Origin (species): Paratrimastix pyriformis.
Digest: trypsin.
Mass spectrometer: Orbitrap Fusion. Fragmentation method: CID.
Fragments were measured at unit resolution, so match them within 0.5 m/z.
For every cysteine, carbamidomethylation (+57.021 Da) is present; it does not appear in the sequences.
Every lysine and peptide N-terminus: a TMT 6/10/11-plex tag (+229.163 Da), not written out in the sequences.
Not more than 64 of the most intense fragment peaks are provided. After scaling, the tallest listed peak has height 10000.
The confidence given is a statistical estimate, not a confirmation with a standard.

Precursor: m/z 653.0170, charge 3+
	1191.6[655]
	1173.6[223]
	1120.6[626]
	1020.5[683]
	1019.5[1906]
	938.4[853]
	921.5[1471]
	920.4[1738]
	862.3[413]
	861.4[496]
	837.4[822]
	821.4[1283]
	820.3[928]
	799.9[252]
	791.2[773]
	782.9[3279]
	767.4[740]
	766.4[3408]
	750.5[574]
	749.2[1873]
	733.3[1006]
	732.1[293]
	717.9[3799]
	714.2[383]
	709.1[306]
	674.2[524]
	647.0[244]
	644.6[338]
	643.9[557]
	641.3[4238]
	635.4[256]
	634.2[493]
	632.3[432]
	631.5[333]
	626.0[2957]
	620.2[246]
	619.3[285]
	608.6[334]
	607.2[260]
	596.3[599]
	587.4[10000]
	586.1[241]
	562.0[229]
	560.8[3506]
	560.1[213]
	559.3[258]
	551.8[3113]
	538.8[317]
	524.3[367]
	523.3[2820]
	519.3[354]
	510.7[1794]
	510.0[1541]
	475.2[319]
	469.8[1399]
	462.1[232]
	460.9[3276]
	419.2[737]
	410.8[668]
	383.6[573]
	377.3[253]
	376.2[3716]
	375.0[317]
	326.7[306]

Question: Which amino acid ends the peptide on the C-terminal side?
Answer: Lysine, symbol K.

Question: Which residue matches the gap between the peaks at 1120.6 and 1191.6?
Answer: The gap equals 71.0 and corresponds to alanine (A), which has a residue mass of 71.0.

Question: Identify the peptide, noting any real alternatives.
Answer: DTIDFVVTANEM(ox)K (99%)

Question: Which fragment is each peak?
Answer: 326.7 y3++, 376.2 y1+, 377.3 y1+ 13C, 383.6 y4++, 419.2 y5++, 460.9 b6++, 469.8 y6++, 510.0 b7++ or y7-H2O++, 519.3 y7++, 523.3 y2+, 524.3 y2+ 13C, 551.8 b8-H2O++, 559.3 b3+, 560.8 b8++, 587.4 b9-H2O++, 596.3 b9++, 717.9 b11++, 749.2 y4-NH3+, 766.4 y4+, 767.4 y4+ 13C, 820.3 y5-NH3+, 821.4 b5+, 837.4 y5+, 920.4 b6+ or y6-H2O+, 938.4 y6+, 1019.5 b7+, 1020.5 b7+ 13C, 1120.6 b8+, 1173.6 b9-H2O+, 1191.6 b9+

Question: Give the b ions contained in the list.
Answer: b3, b5, b6, b7, b8, b9 and b11.

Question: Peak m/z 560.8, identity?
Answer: At m/z 560.8 the ion is b8++, which denotes the first 8 residues (DTIDFVVT), charge 2+.

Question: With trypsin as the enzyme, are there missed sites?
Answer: No site was missed.

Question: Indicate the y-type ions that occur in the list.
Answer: y1, y2, y3, y4, y5, y6 and y7.